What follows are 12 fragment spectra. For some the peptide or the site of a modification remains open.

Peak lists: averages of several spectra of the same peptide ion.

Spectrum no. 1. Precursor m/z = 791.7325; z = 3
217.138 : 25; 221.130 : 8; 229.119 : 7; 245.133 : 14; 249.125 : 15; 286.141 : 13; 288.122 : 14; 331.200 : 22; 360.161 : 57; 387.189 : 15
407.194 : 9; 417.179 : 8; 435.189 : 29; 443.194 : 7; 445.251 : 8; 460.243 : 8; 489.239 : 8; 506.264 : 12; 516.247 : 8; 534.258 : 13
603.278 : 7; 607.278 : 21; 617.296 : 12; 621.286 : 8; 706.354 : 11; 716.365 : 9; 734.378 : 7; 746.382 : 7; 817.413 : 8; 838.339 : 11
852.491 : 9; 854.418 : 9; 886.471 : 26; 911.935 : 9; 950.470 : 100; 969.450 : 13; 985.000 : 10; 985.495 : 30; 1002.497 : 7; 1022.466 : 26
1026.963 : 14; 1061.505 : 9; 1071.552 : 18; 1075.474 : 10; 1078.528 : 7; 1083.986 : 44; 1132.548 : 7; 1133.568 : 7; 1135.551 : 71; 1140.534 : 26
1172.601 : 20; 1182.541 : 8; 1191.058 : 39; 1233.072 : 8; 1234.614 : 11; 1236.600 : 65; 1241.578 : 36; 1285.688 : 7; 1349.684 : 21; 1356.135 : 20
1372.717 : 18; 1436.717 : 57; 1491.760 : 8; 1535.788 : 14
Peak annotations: 331.200 -> y3 +PSK | 460.243 -> y4 +E | 607.278 -> y5 +M(ox) | 706.354 -> y6 +V | 950.470 -> y8 +PF | 1078.528 -> y9 +Q | 1135.551 -> y10 +G | 1236.600 -> y11 +T | 1349.684 -> y12 +L | 1436.717 -> y13 +S | 1535.788 -> y14 +V | 985.495 -> y18++ | 886.471 -> y8-CH4SO | 1061.505 -> y9-NH3 | 1071.552 -> y10-CH4SO | 1172.601 -> y11-CH4SO | 1285.688 -> y12-CH4SO | 1372.717 -> y13-CH4SO | 286.141 -> int. GEV | 288.122 -> int. TGE | 387.189 -> int. TGEV | 435.189 -> int. FTGE
First choice: M(ox)KKFTGEVSLTGQPFVM(ox)EPSK
Match confidence: secure
Close rivals: none in contention

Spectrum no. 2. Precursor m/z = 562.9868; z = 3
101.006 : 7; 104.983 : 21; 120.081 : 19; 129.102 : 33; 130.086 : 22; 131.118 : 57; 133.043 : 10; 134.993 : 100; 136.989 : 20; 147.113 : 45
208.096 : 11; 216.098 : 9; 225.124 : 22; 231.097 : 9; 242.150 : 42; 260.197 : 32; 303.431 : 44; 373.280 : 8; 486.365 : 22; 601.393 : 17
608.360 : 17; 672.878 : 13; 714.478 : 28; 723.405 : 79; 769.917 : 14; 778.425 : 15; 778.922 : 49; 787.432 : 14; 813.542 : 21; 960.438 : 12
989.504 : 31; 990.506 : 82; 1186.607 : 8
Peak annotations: 147.113 -> y1 +K | 260.197 -> y2 +I | 373.280 -> y3 +L | 486.365 -> y4 +L | 601.393 -> y5 +D | 714.478 -> y6 +I | 813.542 -> y7 +V | 608.360 -> y10++ +C(cam)NK | 672.878 -> y11++ +E | 723.405 -> y12++ +T | 787.432 -> y13++ +Q | 242.150 -> b2 +LQ | 129.102 -> y1-H2O | 130.086 -> y1-NH3 | 778.425 -> y13-H2O++ | 778.922 -> y13-NH3++ | 225.124 -> b2-NH3 | 231.097 -> int. TE | 133.043 -> imm C(cam)
First choice: LQTEC(cam)NKVIDLLIK
Match confidence: secure
Close rivals: none in contention

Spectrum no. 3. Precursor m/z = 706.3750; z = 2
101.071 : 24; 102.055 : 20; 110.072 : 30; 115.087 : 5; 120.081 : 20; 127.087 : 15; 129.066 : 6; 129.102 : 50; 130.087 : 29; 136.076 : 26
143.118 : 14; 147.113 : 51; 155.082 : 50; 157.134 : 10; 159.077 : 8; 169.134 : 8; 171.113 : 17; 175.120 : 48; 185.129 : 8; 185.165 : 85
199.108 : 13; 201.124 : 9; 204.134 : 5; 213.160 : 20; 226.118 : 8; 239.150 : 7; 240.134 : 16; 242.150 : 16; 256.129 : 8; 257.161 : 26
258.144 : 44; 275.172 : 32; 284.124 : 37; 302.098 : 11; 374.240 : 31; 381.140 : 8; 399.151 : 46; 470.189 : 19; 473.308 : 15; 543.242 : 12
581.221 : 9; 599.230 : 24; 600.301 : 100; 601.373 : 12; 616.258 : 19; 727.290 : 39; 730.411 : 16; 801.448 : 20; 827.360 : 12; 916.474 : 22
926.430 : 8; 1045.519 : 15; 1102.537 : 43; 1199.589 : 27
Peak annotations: 147.113 -> y1 +K | 275.172 -> y2 +Q | 374.240 -> y3 +V | 473.308 -> y4 +V | 601.373 -> y5 +Q | 730.411 -> y6 +E | 801.448 -> y7 +A | 916.474 -> y8 +D | 1045.519 -> y9 +E | 1102.537 -> y10 +G | 1199.589 -> y11 +P | 600.301 -> y11++ | 213.160 -> b2 +LV | 129.102 -> y1-H2O | 130.087 -> y1-NH3 | 257.161 -> y2-H2O | 258.144 -> y2-NH3 | 185.165 -> a2 | 127.087 -> int. PG-CO | 155.082 -> int. PG | 284.124 -> int. PGE | 302.098 -> int. GED | 399.151 -> int. PGED | 470.189 -> int. PGEDA | 599.230 -> int. PGEDAE | 101.071 -> imm Q | 102.055 -> imm E
First choice: LVPGEDAEQVVQK
Match confidence: secure
Close rivals: none in contention

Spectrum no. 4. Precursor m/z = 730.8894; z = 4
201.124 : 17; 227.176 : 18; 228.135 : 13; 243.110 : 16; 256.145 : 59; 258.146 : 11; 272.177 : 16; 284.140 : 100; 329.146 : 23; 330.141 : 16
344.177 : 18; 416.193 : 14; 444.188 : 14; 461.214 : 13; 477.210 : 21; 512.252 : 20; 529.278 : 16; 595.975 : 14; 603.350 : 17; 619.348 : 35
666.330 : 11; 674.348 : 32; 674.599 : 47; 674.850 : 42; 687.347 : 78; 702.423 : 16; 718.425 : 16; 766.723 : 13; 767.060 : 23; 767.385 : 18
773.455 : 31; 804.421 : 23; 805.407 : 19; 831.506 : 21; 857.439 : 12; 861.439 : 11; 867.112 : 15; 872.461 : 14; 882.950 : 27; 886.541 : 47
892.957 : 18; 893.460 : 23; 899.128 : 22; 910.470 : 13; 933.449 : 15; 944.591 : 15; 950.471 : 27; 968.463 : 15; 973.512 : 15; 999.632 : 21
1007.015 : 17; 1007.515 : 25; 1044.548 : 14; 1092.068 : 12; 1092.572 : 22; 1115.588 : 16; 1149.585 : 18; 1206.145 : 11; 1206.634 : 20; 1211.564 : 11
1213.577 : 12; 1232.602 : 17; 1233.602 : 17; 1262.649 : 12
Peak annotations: 243.110 -> y2 +SH | 330.141 -> y3 +S | 477.210 -> y4 +F | 687.347 -> y6 +PL | 344.177 -> y6++ | 872.461 -> y8 +GK | 973.512 -> y9 +T | 1044.548 -> y10 +A | 1115.588 -> y11 +A | 1262.649 -> y12 +F | 857.439 -> y16++ | 892.957 -> y17++ +A | 950.471 -> y18++ +D | 1007.015 -> y19++ +L | 1092.068 -> y21++ +GL | 1149.585 -> y22++ +D | 766.723 -> y22+++ | 804.421 -> y23+++ +I | 674.348 -> y25++++ +PW | 227.176 -> b2 +LL | 512.252 -> int. PWID | 674.599 -> y25++++ isotope | 674.850 -> y25++++ 2nd isotope | 767.060 -> y22+++ isotope | 767.385 -> y22+++ 2nd isotope | 893.460 -> y17++ isotope | 1007.515 -> y19++ isotope | 1092.572 -> y21++ isotope
First choice: LLPWIDGLLDAGEKHFAATGKPLFSSH
Match confidence: secure
Close rivals: none in contention

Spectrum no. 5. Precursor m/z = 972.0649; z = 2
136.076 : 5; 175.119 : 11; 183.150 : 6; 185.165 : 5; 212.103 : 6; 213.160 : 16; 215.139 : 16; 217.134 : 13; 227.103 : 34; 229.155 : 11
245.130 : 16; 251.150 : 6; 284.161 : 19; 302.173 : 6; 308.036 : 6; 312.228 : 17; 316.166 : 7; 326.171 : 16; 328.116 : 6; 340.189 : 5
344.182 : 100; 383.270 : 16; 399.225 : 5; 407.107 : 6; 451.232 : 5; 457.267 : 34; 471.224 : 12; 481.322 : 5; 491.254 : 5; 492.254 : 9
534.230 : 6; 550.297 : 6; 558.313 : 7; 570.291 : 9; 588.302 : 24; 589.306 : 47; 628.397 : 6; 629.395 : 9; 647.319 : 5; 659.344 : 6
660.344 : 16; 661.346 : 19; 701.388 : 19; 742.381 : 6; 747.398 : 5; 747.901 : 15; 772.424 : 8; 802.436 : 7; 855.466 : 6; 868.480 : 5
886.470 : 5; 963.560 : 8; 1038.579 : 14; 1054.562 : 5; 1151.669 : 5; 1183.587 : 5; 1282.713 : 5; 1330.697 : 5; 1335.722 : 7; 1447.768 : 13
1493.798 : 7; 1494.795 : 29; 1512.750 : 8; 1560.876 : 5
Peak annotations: 175.119 -> y1 +R | 1447.768 -> y12 | 1560.876 -> y13 +L | 383.270 -> b3 +LLR | 772.424 -> y13-NH3++ | 963.560 -> precursor-NH3++ | 136.076 -> imm Y
First choice: LLRLPLFYNLSPVNQR
Match confidence: uncertain
Close rivals: none in contention

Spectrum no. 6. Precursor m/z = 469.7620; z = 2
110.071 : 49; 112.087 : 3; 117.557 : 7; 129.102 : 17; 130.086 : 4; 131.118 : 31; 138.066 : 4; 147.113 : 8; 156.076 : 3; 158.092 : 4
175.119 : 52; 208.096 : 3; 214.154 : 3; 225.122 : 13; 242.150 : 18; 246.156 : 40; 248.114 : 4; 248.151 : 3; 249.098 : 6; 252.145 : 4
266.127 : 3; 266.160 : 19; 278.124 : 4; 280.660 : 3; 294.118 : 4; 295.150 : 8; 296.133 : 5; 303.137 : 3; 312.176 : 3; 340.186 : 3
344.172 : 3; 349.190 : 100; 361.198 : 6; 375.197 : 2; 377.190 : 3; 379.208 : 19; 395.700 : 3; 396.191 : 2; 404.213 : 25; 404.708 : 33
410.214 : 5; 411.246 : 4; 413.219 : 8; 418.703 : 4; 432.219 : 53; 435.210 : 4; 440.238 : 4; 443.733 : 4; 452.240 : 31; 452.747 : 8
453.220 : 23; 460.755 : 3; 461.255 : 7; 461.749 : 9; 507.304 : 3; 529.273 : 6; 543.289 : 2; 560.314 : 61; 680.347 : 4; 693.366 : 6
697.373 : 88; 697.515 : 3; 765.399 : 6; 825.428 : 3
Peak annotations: 175.119 -> y1 +R | 246.156 -> y2 +A | 375.197 -> y3 +E | 432.219 -> y4 +G | 560.314 -> y5 +K | 280.660 -> y5++ | 697.373 -> y6 +H | 349.190 -> y6++ | 825.428 -> y7 +Q | 413.219 -> y7++ | 242.150 -> b2 +LQ | 379.208 -> b3 +H | 507.304 -> b4 +K | 693.366 -> b6 +GE | 158.092 -> y1-NH3 | 543.289 -> y5-NH3 | 680.347 -> y6-NH3 | 340.186 -> y6-H2O++ | 404.213 -> y7-H2O++ | 404.708 -> y7-NH3++ | 225.122 -> b2-NH3 | 361.198 -> b3-H2O | 214.154 -> a2 | 460.755 -> precursor-H2O++ | 266.127 -> int. QH | 266.160 -> int. HK | 110.071 -> imm H | 112.087 -> imm R-NH3
First choice: LQHKGEAR
Match confidence: secure
Close rivals: none in contention

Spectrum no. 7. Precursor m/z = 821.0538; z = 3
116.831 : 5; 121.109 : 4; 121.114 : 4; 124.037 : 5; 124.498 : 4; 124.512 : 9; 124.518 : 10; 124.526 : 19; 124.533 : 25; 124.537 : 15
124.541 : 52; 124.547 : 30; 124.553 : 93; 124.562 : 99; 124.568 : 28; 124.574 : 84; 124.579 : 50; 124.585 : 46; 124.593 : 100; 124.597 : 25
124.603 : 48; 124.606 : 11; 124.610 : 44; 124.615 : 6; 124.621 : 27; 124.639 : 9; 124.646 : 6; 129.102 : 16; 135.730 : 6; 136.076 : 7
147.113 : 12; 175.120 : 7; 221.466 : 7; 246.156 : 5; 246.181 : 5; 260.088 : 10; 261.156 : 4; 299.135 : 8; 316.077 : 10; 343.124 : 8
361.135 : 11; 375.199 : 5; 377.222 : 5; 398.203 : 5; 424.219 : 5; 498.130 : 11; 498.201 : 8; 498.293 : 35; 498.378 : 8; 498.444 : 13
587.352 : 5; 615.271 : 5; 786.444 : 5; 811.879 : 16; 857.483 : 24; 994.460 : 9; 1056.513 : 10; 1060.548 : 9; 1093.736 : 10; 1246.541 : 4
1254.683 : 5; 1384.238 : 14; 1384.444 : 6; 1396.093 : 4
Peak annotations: 175.120 -> y1 +R | 246.156 -> y2 +A | 375.199 -> y3 +E | 587.352 -> y5 +VI | 786.444 -> y7 +QA | 857.483 -> y8 +A | 1254.683 -> y12 | 136.076 -> imm Y
First choice: MEFLKY(ph)DEAPSNVAQAVIEAR
Match confidence: probable
Close rivals: MEFLKYDEAPS(ph)NVAQAVIEAR (outside chance)
The fragments leave the site open.

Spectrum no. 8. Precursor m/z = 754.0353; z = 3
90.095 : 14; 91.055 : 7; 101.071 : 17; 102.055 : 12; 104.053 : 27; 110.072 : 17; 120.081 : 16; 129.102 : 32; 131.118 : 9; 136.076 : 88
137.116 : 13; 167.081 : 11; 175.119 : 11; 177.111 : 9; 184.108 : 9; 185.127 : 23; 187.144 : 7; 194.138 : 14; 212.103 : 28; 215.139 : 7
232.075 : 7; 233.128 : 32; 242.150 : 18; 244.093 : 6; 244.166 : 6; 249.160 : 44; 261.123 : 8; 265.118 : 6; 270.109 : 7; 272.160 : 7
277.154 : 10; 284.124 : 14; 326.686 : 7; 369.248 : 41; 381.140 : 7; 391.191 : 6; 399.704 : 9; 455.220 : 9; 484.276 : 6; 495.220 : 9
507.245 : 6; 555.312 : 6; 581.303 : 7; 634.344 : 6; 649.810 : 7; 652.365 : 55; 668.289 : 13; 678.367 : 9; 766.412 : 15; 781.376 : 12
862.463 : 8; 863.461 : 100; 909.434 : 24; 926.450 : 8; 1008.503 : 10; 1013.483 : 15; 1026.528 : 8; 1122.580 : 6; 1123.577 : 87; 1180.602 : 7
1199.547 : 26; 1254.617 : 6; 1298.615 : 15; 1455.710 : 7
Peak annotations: 175.119 -> y1 +R | 581.303 -> y5 | 926.450 -> y9 | 1013.483 -> y10 +S | 507.245 -> y10++ | 1199.547 -> y12 +GE | 1298.615 -> y13 +V | 649.810 -> y13++ | 277.154 -> b2 +LY | 455.220 -> y9-NH3++ | 249.160 -> a2 | 272.160 -> int. TLG | 369.248 -> int. LGVV | 102.055 -> imm E | 120.081 -> imm F | 136.076 -> imm Y
First choice: LYEGETLGVVGESGCGKSTFAR
Match confidence: probable
Close rivals: none in contention

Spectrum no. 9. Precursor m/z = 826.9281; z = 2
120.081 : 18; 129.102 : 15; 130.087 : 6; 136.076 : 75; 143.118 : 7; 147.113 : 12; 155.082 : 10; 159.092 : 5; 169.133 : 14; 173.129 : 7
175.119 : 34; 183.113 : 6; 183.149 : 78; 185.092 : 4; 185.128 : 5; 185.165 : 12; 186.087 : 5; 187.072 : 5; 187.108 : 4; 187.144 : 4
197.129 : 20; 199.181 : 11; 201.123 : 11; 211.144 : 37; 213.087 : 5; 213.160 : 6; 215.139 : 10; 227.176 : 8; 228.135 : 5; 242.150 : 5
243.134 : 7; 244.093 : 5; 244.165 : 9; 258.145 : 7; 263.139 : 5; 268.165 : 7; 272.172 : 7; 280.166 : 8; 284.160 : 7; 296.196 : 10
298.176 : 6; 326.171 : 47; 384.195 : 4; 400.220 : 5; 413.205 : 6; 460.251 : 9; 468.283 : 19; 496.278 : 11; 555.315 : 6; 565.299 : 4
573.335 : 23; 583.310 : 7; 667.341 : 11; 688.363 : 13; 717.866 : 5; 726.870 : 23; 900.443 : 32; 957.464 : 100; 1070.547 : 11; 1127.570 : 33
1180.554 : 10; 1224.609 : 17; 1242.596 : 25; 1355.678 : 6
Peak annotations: 175.119 -> y1 +R | 460.251 -> y4 +GLD | 573.335 -> y5 +I | 688.363 -> y6 +D | 900.443 -> y8 +PD | 957.464 -> y9 +G | 1070.547 -> y10 +I | 1127.570 -> y11 +G | 1242.596 -> y12 +D | 1355.678 -> y13 +L | 726.870 -> y14++ +P | 201.123 -> b2 +LS | 298.176 -> b3 +P | 583.310 -> b6 +LDG | 717.866 -> y14-H2O++ | 183.113 -> b2-H2O | 280.166 -> b3-H2O | 565.299 -> b6-H2O | 173.129 -> a2 | 555.315 -> a6 | 155.082 -> int. GP | 183.149 -> int. PL-CO | 185.092 -> int. SP | 211.144 -> int. PL | 213.087 -> int. PD | 228.135 -> int. GIG | 268.165 -> int. IGP | 326.171 -> int. PLD | 413.205 -> int. SPLD | 496.278 -> int. PLDGI
First choice: LSPLDGIGPDDIGLDR
Match confidence: secure
Close rivals: none in contention

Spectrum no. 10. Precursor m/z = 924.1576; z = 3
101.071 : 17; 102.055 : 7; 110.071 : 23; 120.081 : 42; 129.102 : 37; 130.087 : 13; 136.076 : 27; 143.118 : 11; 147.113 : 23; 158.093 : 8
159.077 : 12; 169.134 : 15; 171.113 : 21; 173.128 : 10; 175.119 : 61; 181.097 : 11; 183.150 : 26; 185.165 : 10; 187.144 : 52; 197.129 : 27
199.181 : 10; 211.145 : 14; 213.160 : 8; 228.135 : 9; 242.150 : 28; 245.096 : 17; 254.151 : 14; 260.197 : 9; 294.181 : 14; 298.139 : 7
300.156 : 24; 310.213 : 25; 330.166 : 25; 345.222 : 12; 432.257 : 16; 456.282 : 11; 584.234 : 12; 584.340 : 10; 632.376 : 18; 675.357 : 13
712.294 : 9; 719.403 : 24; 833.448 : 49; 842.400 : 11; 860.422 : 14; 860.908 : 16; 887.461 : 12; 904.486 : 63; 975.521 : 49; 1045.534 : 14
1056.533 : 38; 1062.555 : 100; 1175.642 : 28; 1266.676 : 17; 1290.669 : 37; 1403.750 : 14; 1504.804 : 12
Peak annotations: 175.119 -> y1 +R | 345.222 -> y3 +GI | 432.257 -> y4 +S | 632.376 -> y6 +SL | 719.403 -> y7 +S | 833.448 -> y8 +N | 904.486 -> y9 +A | 975.521 -> y10 +A | 1062.555 -> y11 +S | 1175.642 -> y12 +I | 1290.669 -> y13 +D | 1403.750 -> y14 +I | 1504.804 -> y15 +T | 456.282 -> b4 | 584.340 -> b5 +Q | 1056.533 -> b10 | 1266.676 -> b12 +PI | 158.093 -> y1-NH3 | 887.461 -> y9-NH3 | 1045.534 -> y11-NH3 | 197.129 -> b2-H2O | 310.213 -> b3-H2O | 675.357 -> b13-H2O++ | 187.144 -> a2 | 143.118 -> int. GI-CO | 159.077 -> int. SA | 171.113 -> int. GI | 183.150 -> int. PI-CO | 211.145 -> int. PI | 242.150 -> int. IQ | 330.166 -> int. TID | 101.071 -> imm Q
First choice: LTIQQGGDKDPITIDISAANSSLSGIR
Match confidence: secure
Close rivals: none in contention

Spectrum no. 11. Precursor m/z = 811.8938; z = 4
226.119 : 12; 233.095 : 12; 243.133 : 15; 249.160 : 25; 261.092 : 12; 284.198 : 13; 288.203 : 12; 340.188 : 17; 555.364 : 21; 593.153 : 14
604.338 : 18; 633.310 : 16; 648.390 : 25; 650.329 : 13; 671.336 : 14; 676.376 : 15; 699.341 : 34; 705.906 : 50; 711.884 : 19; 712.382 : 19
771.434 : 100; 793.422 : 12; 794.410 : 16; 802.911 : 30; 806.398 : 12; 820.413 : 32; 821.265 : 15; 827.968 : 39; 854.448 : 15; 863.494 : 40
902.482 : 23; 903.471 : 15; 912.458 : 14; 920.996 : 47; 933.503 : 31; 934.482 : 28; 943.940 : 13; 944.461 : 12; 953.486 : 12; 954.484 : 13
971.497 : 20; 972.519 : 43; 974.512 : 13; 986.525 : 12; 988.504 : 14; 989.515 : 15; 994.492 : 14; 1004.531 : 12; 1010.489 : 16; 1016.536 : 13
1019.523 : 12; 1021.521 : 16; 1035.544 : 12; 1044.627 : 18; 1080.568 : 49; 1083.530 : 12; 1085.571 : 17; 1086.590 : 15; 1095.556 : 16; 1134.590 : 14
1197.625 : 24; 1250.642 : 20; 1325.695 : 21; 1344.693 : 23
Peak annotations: 555.364 -> y10++ | 648.390 -> y12++ +AD | 705.906 -> y13++ +D | 771.434 -> y14++ +M | 827.968 -> y15++ +L | 863.494 -> y16++ +A | 920.996 -> y17++ +D | 261.092 -> b2 +ME | 699.341 -> b6 | 233.095 -> a2 | 671.336 -> a6 | 284.198 -> int. ALV | 340.188 -> int. PEL
First choice: MEPELVC(cam)DSDDLDALMDADALVITLPARR
Match confidence: probable
Close rivals: none in contention

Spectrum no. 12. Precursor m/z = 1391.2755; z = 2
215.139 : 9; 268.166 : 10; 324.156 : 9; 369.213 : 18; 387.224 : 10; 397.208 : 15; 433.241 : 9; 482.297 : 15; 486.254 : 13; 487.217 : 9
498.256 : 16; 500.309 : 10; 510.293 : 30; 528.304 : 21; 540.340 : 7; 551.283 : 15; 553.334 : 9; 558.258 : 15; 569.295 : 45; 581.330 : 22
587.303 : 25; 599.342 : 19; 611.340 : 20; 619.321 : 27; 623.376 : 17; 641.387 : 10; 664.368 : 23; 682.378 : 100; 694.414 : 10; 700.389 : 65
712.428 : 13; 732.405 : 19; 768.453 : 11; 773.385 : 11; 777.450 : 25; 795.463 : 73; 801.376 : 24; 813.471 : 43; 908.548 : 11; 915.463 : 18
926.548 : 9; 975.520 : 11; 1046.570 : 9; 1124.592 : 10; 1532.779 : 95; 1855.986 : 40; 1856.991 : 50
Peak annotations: 433.241 -> y4 | 619.321 -> y5 +W | 732.405 -> y6 +I | 975.520 -> y9 +SGV | 1046.570 -> y10 +A | 1532.779 -> y14 | 1855.986 -> y17 +PLL | 215.139 -> b2 +LT | 387.224 -> b4 +AT | 500.309 -> b5 +L | 700.389 -> b7 +EA | 813.471 -> b8 +L | 268.166 -> b3-H2O | 369.213 -> b4-H2O | 482.297 -> b5-H2O | 611.340 -> b6-H2O | 682.378 -> b7-H2O | 795.463 -> b8-H2O | 908.548 -> b9-H2O | 324.156 -> int. PPE | 487.217 -> int. PPEY | 558.258 -> int. PPEYA | 1856.991 -> y17 isotope
First choice: LTATLEALIPLLPPEYASGVIWAQSK
Match confidence: probable
Close rivals: none in contention

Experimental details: Species: Escherichia coli. Fragmentation type: HCD.